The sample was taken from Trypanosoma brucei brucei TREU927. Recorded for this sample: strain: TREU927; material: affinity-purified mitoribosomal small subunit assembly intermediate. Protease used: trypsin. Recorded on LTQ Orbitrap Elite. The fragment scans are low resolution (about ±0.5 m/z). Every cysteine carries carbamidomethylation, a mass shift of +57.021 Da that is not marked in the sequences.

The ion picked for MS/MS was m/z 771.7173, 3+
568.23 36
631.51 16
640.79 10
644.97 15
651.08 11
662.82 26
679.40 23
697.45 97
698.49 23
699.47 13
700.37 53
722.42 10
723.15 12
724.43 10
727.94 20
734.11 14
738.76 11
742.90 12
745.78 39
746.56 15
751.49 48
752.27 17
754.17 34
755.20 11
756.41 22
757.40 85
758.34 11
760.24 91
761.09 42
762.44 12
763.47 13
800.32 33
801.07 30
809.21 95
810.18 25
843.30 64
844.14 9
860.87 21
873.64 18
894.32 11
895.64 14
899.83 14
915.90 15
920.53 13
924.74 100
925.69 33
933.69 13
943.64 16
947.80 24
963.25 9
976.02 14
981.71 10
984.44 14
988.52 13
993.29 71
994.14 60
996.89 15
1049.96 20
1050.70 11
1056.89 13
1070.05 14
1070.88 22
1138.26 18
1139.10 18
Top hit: none found
Neutral mass: 2312.130 Da